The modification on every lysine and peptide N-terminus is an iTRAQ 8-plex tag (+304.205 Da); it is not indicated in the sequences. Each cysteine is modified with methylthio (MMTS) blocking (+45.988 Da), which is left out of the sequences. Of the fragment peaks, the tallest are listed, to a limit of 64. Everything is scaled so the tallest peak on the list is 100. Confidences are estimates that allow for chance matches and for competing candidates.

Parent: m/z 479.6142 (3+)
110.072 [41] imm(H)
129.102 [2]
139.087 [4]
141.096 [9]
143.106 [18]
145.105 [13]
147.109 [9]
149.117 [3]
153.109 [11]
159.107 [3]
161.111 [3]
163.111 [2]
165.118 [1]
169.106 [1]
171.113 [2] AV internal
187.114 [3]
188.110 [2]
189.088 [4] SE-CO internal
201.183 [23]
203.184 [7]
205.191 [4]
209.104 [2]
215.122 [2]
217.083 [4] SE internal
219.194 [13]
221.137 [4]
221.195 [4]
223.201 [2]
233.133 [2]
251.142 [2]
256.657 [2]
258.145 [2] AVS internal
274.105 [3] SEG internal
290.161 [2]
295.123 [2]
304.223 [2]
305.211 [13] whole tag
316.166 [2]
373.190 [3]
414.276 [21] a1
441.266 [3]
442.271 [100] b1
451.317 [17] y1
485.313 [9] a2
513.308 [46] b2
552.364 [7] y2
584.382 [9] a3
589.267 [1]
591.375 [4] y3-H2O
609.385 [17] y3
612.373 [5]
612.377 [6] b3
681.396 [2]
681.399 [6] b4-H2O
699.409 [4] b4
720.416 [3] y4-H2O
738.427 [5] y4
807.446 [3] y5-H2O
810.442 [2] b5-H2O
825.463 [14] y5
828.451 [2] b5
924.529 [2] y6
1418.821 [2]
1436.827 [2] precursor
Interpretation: HAVSEGTK
Chance of being right: 99%
Calculated monoisotopic mass: 1435.8245 Da | Mass error: -2.6 ppm | Intensity explained: 67% | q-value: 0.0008 | Measured neutral mass: 1435.821 Da

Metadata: Taxon: Homo sapiens. Sample conditions: strain: Calu-3; material: cells. Protease: trypsin. Analysis was carried out on TripleTOF 5600.